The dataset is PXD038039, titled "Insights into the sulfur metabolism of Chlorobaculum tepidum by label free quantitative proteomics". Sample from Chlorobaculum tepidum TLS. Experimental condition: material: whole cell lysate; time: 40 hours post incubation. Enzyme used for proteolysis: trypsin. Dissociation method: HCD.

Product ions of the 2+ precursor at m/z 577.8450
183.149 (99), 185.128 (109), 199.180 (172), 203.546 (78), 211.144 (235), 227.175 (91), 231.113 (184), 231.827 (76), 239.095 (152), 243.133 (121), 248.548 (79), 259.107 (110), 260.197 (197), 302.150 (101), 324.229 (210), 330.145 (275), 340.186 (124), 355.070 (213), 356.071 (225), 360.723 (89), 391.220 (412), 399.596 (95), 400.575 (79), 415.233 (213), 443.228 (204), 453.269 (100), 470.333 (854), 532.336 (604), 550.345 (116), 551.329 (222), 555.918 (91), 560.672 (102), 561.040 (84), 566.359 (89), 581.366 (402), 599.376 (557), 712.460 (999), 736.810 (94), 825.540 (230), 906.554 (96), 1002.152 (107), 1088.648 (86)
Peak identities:
260.197	y2+
470.333	y4+
599.376	y5+
712.460	y6+
825.540	y7+
259.107	b2+
330.145	b3+
443.228	b4+
581.366	y5-H2O+
231.113	a2+
302.150	a3+
415.233	a4+
183.149	internal-PL-CO
185.128	internal-AL
199.180	internal-LL-CO
211.144	internal-PL
227.175	internal-LL
243.133	internal-LE
324.229	internal-PLL
340.186	internal-LEP
453.269	internal-LLEP
Possible identities:
1. (-17.03)-QFALLEPLLK	almost certain
Chemical formula: C57H91N11O14 | Calculated mass: 1153.6747 Da | Backbone bonds with an ion: 6 of 9 | Protein: 16S rRNA (cytosine(967)-C(5))-methyltransferase (sun, Q8KES9) | Position in protein: 219-228 | Species: Chlorobaculum tepidum